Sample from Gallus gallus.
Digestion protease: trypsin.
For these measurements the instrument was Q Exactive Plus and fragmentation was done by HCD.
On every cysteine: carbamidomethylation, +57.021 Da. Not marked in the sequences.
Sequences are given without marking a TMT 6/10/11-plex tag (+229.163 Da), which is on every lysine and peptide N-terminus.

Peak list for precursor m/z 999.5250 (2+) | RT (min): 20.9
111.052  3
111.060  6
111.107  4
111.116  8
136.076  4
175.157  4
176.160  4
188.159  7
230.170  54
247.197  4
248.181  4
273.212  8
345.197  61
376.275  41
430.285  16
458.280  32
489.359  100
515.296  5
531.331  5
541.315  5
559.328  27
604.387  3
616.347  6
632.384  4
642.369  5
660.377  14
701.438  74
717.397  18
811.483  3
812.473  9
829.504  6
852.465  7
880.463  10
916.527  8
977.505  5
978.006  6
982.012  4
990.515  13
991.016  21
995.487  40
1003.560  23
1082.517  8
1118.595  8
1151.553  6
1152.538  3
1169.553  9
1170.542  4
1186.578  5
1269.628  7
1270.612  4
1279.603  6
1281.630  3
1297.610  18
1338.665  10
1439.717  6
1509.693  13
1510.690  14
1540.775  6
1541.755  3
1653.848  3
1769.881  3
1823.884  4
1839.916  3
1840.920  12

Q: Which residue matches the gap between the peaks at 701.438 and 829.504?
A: That is a gap of 128.066, so it matches glutamine (Q) (residue mass 128.059).

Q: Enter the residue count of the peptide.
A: 14 amino acid residues.

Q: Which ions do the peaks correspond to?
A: 376.275 -> y1+, 489.359 -> y2+, 604.387 -> y3+, 701.438 -> y4+, 829.504 -> y5+, 916.527 -> y6+, 1003.560 -> y7+, 1118.595 -> y8+, 1338.665 -> y10+, 1439.717 -> y11+, 1540.775 -> y12+, 1653.848 -> y13+, 345.197 -> b1+, 458.280 -> b2+, 559.328 -> b3+, 660.377 -> b4+, 717.397 -> b5+, 880.463 -> b6+, 995.487 -> b7+, 1082.517 -> b8+, 1169.553 -> b9+, 1297.610 -> b10+, 1509.693 -> b12+, 811.483 -> y5-H2O+, 812.473 -> y5-NH3+, 541.315 -> b3-H2O+, 642.369 -> b4-H2O+, 1151.553 -> b9-H2O+, 1279.603 -> b10-H2O+, 430.285 -> a2+, 531.331 -> a3+, 632.384 -> a4+, 852.465 -> a6+, 990.515 -> prec-H2O++, 991.016 -> prec-NH3++, 136.076 -> imm. Y, 230.170 -> whole tag, 1510.690 -> b12+ 13C

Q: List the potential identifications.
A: DLTTGYDSSQPDLK (confidence 99%)